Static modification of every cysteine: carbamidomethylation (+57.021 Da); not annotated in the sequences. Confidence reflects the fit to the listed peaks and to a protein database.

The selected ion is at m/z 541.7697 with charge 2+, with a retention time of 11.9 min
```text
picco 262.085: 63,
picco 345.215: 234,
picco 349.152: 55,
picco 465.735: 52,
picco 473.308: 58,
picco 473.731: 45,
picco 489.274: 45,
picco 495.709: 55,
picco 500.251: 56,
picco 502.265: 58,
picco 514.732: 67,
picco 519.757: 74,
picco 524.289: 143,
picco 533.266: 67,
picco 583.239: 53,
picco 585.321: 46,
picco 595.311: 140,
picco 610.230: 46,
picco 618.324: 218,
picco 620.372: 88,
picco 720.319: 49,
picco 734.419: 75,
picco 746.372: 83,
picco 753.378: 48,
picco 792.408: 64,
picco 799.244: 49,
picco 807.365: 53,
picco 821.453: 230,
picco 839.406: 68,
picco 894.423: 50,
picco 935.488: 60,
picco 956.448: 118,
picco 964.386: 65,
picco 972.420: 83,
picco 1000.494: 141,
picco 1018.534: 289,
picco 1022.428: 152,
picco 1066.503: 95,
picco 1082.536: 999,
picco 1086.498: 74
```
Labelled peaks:
345.215  y3
473.308  y4
620.372  y5
734.419  y6
821.453  y7
935.488  y8
262.085  b2
610.230  b5
720.319  b6-18
1082.536  precursor
349.152  internal SNF
Best match: M[Oxidation]NSNFKPTK
P(correct): 0.99
Next best: none
Modified residues: oxidation on M1 | Chemical formula: C46H75N13O15S | Monoisotopic mass: 1081.5226 Da | Precursor mass error: +2.0 ppm | Explained intensity: 43% | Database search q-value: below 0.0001 | Neutral mass: 1081.525 Da

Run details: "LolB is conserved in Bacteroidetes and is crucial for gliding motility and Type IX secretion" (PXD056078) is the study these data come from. Sample organism: Flavobacterium johnsoniae. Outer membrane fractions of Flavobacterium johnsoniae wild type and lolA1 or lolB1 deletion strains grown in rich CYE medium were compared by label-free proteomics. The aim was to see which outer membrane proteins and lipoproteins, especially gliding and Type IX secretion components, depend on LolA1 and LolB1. The protease used was trypsin. Instrument = timsTOF Pro.